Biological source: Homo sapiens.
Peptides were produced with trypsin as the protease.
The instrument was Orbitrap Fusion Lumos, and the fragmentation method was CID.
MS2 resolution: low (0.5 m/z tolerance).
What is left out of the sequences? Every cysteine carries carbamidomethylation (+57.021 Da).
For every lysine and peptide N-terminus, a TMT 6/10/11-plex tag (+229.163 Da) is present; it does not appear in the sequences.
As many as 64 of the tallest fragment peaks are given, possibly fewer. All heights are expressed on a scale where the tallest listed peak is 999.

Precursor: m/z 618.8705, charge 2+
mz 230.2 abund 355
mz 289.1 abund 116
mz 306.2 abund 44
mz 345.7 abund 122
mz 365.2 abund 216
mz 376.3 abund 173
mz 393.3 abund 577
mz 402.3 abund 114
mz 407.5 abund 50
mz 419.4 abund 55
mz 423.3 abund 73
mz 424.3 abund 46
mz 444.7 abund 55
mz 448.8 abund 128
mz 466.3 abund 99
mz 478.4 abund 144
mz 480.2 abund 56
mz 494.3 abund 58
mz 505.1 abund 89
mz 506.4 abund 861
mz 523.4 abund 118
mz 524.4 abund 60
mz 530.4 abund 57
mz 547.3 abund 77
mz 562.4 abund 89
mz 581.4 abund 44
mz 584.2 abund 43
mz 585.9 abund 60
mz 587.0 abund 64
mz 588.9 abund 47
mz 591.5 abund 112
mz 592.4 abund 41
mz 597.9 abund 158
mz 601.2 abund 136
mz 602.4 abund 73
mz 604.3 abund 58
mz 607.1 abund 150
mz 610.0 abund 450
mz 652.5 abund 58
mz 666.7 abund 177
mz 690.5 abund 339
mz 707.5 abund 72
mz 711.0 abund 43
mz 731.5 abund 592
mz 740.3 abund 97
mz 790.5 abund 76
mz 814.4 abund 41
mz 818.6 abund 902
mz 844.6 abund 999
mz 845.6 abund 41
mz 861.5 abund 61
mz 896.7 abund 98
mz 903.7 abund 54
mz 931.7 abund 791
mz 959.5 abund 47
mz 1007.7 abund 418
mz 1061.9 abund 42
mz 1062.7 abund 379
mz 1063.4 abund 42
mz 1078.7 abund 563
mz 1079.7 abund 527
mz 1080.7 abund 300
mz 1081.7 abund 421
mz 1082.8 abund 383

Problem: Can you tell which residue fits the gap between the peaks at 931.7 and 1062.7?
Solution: Spacing 131.0 -> methionine (M), residue mass 131.0.

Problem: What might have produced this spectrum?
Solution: YIIAQLMR (0.99)

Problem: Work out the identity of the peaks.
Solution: y2-NH3 (289.1), y2 (306.2), a1 (365.2), b1 (393.3), y3-NH3 (402.3), y3 (419.4), a2 (478.4), b2 (506.4), y4-NH3 (530.4), y4 (547.3), a3 (591.5), prec-H2O++ (610.0), b4 (690.5), y6 (731.5), a5 (790.5), b5 (818.6), y7 (844.6), y7 iso1 (845.6), a6 (903.7), b6 (931.7), b7 (1062.7)

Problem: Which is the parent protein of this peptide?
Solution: Antiviral innate immune response receptor RIG-I (RIGI, O95786), residues 473 to 480.

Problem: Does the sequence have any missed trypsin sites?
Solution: Count: 0.